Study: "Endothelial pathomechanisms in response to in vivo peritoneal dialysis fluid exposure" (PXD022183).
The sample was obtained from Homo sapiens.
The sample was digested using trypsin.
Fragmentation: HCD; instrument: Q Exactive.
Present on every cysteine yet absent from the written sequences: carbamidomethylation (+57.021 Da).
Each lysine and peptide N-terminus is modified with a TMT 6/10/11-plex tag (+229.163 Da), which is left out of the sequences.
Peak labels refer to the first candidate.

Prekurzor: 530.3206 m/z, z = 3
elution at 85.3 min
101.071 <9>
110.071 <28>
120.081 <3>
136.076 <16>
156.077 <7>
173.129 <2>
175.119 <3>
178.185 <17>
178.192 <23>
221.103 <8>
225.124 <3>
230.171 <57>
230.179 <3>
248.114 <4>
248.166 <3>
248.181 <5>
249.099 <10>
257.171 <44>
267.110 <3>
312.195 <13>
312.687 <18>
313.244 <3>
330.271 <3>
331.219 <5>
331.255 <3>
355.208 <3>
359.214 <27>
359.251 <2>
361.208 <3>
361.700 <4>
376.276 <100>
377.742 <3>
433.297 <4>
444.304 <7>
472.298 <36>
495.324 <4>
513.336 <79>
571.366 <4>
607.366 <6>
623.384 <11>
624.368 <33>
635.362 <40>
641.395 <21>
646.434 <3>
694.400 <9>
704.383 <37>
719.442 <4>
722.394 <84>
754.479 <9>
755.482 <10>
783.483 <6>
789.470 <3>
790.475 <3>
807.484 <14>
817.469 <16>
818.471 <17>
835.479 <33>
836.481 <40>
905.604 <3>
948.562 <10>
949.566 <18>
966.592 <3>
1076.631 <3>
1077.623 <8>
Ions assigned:
  376.276 y1
  513.336 y2
  257.171 y2^2
  641.395 y3
  754.479 y4
  377.742 y4^2
  359.214 b1
  472.298 b2
  635.362 b3
  722.394 b4
  835.479 b5
  948.562 b6
  1076.631 b7
  359.251 y1-17
  495.324 y2-18
  623.384 y3-18
  624.368 y3-17
  312.687 y3-17^2
  704.383 b4-18
  817.469 b5-18
  331.219 a1
  444.304 a2
  607.366 a3
  694.400 a4
  807.484 a5
  101.071 Q immonium
  110.071 H immonium
  136.076 Y immonium
  230.171 whole tag
Best candidate: ELYSILQHK (99%)
Molecular formula: C68[13C]8H123N15[15N]2O19 | Explained intensity: 75% | Backbone bonds with an ion: 8 of 8 | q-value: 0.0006 | Protein match: Glycerol-3-phosphate dehydrogenase [NAD(+)], cytoplasmic (GPD1, P21695) | Protein positions: 305-313 | Protein's organism: Homo sapiens | Measured neutral mass: 1587.940 Da | Order not shown by the fragments: none